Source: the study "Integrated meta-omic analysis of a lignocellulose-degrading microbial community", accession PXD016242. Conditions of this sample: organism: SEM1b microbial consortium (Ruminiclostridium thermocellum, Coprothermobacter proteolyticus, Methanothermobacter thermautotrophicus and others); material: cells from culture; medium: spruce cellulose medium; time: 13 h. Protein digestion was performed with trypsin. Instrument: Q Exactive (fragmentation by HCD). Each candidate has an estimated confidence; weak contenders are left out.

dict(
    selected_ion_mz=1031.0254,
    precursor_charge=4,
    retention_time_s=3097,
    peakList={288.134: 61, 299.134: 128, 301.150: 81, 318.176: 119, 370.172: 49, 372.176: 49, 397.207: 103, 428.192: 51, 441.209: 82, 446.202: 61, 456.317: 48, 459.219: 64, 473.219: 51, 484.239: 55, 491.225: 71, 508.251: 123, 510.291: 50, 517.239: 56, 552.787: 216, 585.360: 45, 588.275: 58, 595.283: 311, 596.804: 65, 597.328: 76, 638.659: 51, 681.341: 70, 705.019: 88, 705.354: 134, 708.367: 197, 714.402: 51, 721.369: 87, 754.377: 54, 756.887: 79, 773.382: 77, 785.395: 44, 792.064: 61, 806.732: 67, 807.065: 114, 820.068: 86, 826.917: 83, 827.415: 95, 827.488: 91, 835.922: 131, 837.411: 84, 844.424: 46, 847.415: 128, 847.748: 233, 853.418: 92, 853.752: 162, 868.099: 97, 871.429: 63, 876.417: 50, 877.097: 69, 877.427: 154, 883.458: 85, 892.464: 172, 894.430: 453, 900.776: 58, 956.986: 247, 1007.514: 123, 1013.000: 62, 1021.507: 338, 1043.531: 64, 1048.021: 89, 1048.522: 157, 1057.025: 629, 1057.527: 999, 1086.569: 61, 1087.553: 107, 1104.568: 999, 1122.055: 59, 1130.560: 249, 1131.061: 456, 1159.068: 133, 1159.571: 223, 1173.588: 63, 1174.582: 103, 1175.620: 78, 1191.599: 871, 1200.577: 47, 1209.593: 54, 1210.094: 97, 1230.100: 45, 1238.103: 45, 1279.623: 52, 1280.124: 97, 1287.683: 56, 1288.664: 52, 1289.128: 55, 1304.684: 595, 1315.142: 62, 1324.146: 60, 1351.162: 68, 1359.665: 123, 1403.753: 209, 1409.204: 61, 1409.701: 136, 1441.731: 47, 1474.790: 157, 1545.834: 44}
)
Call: KITIEEIYNAHEAGTLEEAFGTGTAAVISPIGELSW(+3.99)NGK, 90%
PTMs: oxidation to kynurenine on W36; Precursor error: +2.0 ppm; Intensity explained: 81%; Backbone bonds with an ion: 30 of 38; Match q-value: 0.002; From protein: Branched-chain-amino-acid aminotransferase (Cthe_0856, A3DDR1); Measured neutral mass: 4120.072 Da
Annotated peaks: 318.176 is y(3)+, 508.251 is y(4)+, 595.283 is y(5)+, 708.367 is y(6)+, 837.411 is y(7)+, 894.430 is y(8)+, 1007.514 is y(9)+, 1104.568 is y(10)+, 552.787 is y(10)++, 1191.599 is y(11)+, 1304.684 is y(12)+, 1403.753 is y(13)+, 1474.790 is y(14)+, 1545.834 is y(15)+, 456.317 is b(4)+, 585.360 is b(5)+, 714.402 is b(6)+, 827.488 is b(7)+, 1175.620 is b(10)+, 1441.731 is b(12)+, 721.369 is b(12)++, 756.887 is b(13)++, 785.395 is b(14)++, 835.922 is b(15)++, 892.464 is b(16)++, 956.986 is b(17)++, 1021.507 is b(18)++, 681.341 is b(18)+++, 1057.025 is b(19)++, 705.019 is b(19)+++, 1130.560 is b(20)++, 1159.068 is b(21)++, 1209.593 is b(22)++, 806.732 is b(22)+++, 1238.103 is b(23)++, 1324.146 is b(25)++, 1359.665 is b(26)++, 1409.204 is b(27)++, 301.150 is y(3)-NH3+, 491.225 is y(4)-NH3+, 876.417 is y(8)-H2O+, 1173.588 is y(11)-H2O+, 1174.582 is y(11)-NH3+, 826.917 is b(15)-H2O++, 827.415 is b(15)-NH3++, 883.458 is b(16)-H2O++, 1013.000 is b(18)-NH3++, 1048.021 is b(19)-H2O++, 1122.055 is b(20)-NH3++, 1279.623 is b(24)-H2O++, 1280.124 is b(24)-NH3++, 1315.142 is b(25)-H2O++, 1351.162 is b(26)-NH3++, 372.176 is int. IEE, 397.207 is int. PIGE, 510.291 is int. PIGEL, 597.328 is int. PIGELS, 705.354 is b(19)+++ isotope, 807.065 is b(22)+++ isotope, 1048.522 is b(19)-H2O++ isotope, 1057.527 is b(19)++ isotope, 1131.061 is b(20)++ isotope, 1159.571 is b(21)++ isotope, 1210.094 is b(22)++ isotope, 1409.701 is b(27)++ isotope